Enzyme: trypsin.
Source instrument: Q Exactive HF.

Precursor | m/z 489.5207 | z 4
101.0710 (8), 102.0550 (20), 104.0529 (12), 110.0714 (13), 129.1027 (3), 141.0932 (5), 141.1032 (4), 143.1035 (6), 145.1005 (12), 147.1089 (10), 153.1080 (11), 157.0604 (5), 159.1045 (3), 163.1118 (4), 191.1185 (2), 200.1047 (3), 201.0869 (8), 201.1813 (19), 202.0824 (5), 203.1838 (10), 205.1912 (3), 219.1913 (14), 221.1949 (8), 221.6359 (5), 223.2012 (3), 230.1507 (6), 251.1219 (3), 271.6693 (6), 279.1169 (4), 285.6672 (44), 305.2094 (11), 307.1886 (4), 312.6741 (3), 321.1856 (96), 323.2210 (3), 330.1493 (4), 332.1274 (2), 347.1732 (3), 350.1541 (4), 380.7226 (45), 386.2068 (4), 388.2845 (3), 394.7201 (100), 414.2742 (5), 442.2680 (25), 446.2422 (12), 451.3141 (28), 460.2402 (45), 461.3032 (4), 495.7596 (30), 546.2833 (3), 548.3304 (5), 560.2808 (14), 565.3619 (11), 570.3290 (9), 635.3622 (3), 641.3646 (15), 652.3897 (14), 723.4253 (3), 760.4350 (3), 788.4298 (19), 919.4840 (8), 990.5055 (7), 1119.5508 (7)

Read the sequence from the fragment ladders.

The precursor ion at m/z 489.5207 carries charge 4+, so its neutral mass is 1954.054 Da.

Take water plus a proton (19.018) as the start and read the y series from the C-terminus:
y1 451.3141: +432.2963 = K(+304.21)
y2 565.3619: +114.0478 = N
y3 652.3897: +87.0278 = S
y4 723.4253: +71.0356 = A
Last y ion to MH+: 1231.64 = an unread stretch

b ladder as read from the N-terminus, with a proton (1.007) as the base:
b1 442.2680: +441.2607 = H with the terminal +304.21
b2 570.3290: +128.0610 = Q
b3 641.3646: +71.0356 = A
b4 788.4298: +147.0652 = F
b5 919.4840: +131.0542 = M
b6 990.5055: +71.0215 = A
b7 1119.5508: +129.0453 = E

Between the cleavages of b 1119.5508 and y 723.4253, by the precursor mass: 113.09 = L/I

Peptide: [+304.2054]-HQAFMAELASNK[+304.2054] | calculated mass: 1954.056 Da. These steps cannot tell L from I.

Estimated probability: 0.99
Annotated peaks: 451.3141 y1; 565.3619 y2; 652.3897 y3; 723.4253 y4; 442.2680 b1; 221.6359 b1++; 570.3290 b2; 285.6672 b2++; 641.3646 b3; 321.1856 b3++; 788.4298 b4; 394.7201 b4++; 919.4840 b5; 460.2402 b5++; 990.5055 b6; 495.7596 b6++; 1119.5508 b7; 560.2808 b7++; 548.3304 y2-NH3; 635.3622 y3-NH3; 312.6741 b3-NH3++; 386.2068 b4-NH3++; 414.2742 a1; 760.4350 a4; 201.0869 int(AE); 202.0824 int(SN); 251.1219 int(FM-CO); 279.1169 int(FM); 332.1274 int(MAE); 350.1541 int(AFM); 101.0710 imm(Q); 102.0550 imm(E); 104.0529 imm(M); 110.0714 imm(H); 305.2094 tag ion